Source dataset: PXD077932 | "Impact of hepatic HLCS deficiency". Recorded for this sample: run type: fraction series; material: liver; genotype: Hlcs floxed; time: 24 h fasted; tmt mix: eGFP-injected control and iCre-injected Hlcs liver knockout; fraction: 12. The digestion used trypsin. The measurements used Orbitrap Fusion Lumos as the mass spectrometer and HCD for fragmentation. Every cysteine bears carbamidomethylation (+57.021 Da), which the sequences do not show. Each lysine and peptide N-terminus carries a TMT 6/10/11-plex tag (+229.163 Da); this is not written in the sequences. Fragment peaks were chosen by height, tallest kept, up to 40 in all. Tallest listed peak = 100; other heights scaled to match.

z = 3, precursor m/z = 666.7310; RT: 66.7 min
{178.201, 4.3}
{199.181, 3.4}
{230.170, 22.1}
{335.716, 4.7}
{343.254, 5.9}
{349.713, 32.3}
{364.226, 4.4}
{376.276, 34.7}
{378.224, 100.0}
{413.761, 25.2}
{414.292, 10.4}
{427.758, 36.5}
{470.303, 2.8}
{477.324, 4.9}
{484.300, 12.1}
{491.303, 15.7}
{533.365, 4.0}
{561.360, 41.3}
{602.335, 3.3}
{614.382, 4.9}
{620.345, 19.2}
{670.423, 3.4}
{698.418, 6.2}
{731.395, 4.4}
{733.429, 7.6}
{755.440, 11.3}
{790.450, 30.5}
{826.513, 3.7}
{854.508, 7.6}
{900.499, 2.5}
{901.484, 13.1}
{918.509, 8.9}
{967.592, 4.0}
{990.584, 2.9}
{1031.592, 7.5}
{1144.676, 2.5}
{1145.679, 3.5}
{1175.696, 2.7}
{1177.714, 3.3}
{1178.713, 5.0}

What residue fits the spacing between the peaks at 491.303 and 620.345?
Measured gap 129.042 versus residue mass 129.043: a match to glutamate (E).

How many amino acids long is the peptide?
It contains 14 residues.

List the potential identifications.
* LAFHGVLLQGLEDK	very strong, 99%

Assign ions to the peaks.
y1 (376.276); y2 (491.303); y3 (620.345); y4 (733.429); y5 (790.450); y6 (918.509); y7 (1031.592); y8 (1144.676); b1 (343.254); b2 (414.292); b3 (561.360); b4 (698.418); b4^2+ (349.713); b5 (755.440); b5^2+ (378.224); b6 (854.508); b6^2+ (427.758); b7 (967.592); b7^2+ (484.300); y3-H2O (602.335); y6-H2O (900.499); y6-NH3 (901.484); a3 (533.365); a4 (670.423); a6 (826.513); intact tag (230.170); y8 M+1 (1145.679)